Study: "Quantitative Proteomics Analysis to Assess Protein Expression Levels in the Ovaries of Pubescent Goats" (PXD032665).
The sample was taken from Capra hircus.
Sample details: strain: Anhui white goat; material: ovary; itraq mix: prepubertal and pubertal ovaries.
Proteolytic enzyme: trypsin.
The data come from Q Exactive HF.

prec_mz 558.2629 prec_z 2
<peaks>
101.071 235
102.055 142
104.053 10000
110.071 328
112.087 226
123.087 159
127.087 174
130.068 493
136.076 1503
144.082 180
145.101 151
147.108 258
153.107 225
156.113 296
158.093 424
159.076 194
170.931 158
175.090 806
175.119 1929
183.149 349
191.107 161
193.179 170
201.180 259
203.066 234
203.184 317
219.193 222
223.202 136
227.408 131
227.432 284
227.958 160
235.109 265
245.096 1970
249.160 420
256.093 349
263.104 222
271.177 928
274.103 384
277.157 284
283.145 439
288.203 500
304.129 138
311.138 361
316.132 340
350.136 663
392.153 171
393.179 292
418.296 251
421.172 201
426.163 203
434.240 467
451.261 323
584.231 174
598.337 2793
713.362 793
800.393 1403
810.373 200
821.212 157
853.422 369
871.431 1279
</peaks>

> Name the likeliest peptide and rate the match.
1. [Acetyl]-AMASDFYLR (0.99)

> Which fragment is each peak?
104.05 → immonium M
112.09 → immonium R-NH3
136.08 → immonium Y
158.09 → y1-NH3
159.08 → int(AS)
175.12 → y1
203.07 → int(SD)
235.11 → int(DF-CO)
245.10 → b2
256.09 → int(ASD-H2O)
263.10 → int(DF)
271.18 → y2-NH3
274.10 → int(ASD)
283.15 → int(FY-CO)
288.20 → y2
311.14 → int(FY)
316.13 → b3
350.14 → int(SDF)
421.17 → int(ASDF)
426.16 → int(DFY)
434.24 → y3-NH3
451.26 → y3
598.34 → y4
713.36 → y5
800.39 → y6
853.42 → y7-H2O
871.43 → y7

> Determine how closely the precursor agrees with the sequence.
The mass error is -0.4 ppm, as the calculated m/z is 558.2631.